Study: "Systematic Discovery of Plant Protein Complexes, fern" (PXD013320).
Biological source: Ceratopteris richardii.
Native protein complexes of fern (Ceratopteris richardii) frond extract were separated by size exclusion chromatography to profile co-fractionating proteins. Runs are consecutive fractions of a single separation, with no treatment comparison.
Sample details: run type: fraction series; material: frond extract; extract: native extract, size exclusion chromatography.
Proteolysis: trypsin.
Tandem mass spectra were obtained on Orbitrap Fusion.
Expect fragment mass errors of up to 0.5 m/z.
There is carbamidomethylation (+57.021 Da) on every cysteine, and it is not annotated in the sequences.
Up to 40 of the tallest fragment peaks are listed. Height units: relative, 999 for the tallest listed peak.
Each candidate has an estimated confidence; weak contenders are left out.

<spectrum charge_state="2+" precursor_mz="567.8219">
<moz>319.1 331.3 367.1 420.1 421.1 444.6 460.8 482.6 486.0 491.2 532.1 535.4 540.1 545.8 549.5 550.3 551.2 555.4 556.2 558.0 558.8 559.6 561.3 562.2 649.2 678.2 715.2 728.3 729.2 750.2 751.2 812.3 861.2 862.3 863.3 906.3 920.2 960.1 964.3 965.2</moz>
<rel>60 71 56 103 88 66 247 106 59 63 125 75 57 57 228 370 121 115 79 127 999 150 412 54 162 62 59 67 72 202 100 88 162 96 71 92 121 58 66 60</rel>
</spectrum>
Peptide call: GITITSAATTAK
Match probability: 99%
Modified residues: none; Calculated mass: 1133.6292 Da; Mass error: +0.0 ppm; Matched intensity: 37%; Cleavages seen: 6 of 11; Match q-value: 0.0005; Precursor neutral mass: 1133.629 Da
Peaks accounted for: y3+ = 319.1; y4+ = 420.1; y5+ = 491.2; y7+ = 649.2; y8+ = 750.2; y10+ = 964.3; y10++ = 482.6; b5+ = 486.0; b8+ = 715.2; b4-H2O+ = 367.1; precursor-H2O++ = 558.8; y8+ isotope = 751.2